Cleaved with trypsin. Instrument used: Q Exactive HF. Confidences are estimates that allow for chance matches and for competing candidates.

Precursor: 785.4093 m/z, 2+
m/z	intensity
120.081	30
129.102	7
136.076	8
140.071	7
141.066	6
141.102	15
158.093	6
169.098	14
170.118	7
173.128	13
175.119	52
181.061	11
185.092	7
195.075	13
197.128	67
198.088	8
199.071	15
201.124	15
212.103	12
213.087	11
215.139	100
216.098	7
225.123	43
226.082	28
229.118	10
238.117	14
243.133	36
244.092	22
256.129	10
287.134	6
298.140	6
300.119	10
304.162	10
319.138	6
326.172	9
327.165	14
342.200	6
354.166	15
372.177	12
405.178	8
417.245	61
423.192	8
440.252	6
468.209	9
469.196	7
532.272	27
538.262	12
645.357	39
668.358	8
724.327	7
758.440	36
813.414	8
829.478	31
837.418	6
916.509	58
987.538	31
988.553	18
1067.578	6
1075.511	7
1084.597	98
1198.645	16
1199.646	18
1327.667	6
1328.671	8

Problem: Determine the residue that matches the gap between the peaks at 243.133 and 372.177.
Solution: The step is 129.044; glutamate (E) has residue mass 129.043 and matches it.

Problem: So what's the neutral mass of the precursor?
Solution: The calculation (m/z − 1.00728) × 2 returns 1568.804 Da.

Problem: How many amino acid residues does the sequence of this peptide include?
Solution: 14 residues long.

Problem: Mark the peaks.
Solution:
m/z 141.10: int(PA-CO)
m/z 158.09: y1-NH3+
m/z 169.10: int(PA)
m/z 175.12: y1+
m/z 212.10: int(NP)
m/z 215.14: a2+
m/z 216.10: int(EN-CO)
m/z 225.12: b2-H2O+
m/z 226.08: int(EN-H2O)
m/z 238.12: int(PAS-H2O)
m/z 243.13: b2+
m/z 244.09: int(EN)
m/z 256.13: int(PAS)
m/z 287.13: y2-NH3+
m/z 304.16: y2+
m/z 327.17: int(PASA)
m/z 354.17: b3-H2O+
m/z 372.18: b3+
m/z 417.25: y3+
m/z 440.25: int(PASAI)
m/z 468.21: b4-H2O+
m/z 469.20: b4-NH3+
m/z 532.27: y4+
m/z 645.36: y5+
m/z 758.44: y6+
m/z 829.48: y7+
m/z 916.51: y8+
m/z 987.54: y9+
m/z 1067.58: y10-NH3+
m/z 1084.60: y10+
m/z 1198.65: y11+
m/z 1199.65: y11+ isotope

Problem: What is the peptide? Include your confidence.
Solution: {"ELENPASAILDIER": "99%"}
Likely co-fragmented peptide: LDLSFSETFNQTHLADAYER (3+), giving b2+ 229.12, b3+ 342.20, y4+ 538.26, y6+ 724.33, y9+ 1075.51